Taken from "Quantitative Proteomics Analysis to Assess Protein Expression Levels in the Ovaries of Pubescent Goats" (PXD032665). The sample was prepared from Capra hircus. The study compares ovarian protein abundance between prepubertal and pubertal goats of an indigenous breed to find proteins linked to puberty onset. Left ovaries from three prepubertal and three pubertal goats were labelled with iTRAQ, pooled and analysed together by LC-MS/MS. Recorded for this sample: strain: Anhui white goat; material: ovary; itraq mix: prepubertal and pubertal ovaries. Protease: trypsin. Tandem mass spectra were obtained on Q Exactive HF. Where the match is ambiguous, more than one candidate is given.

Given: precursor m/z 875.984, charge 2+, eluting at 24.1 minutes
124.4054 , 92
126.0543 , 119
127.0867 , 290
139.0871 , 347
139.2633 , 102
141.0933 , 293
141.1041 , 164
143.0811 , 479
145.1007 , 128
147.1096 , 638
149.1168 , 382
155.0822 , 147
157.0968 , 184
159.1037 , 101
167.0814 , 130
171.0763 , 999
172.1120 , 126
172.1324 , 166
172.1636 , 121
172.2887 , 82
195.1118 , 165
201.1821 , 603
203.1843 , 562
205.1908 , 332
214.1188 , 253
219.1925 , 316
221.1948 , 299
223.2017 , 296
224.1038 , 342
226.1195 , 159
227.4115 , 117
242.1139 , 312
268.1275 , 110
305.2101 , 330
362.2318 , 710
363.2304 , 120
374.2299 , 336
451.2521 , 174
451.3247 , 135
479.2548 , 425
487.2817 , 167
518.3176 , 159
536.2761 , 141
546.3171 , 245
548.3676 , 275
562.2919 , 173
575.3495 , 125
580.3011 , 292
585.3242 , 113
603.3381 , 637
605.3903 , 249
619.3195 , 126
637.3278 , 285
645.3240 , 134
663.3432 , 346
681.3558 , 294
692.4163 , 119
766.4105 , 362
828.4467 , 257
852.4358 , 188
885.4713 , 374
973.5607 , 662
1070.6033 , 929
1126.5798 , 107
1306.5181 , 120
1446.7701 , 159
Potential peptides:
#1 (itraq8)-C(pam)TTPPPSSGPK(itraq8): 0.90
Modified residues: an iTRAQ 8-plex tag on the N-terminus, propionamide on C1 and an iTRAQ 8-plex tag on K11
Formula: C62[13C]14H127N19[15N]2O23S
Theoretical neutral mass: 1749.9545 Da
Backbone bonds with an ion: 8 of 10
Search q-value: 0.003
Source protein: Plasminogen (PLG, A0A452E7A0)
Position in protein: 269-279
Protein's organism: Capra hircus
Precursor neutral mass: 1749.953 Da
Annotation: 224.1038 is int. SGP-H2O; 242.1139 is int. SGP; 305.2101 is tag ion; 451.3247 is y_1; 479.2548 is b_1; 487.2817 is y_7^2; 548.3676 is y_2; 562.2919 is b_2-H2O; 580.3011 is b_2; 605.3903 is y_3; 663.3432 is b_3-H2O; 681.3558 is b_3; 692.4163 is y_4; 973.5607 is y_7; 1070.6033 is y_8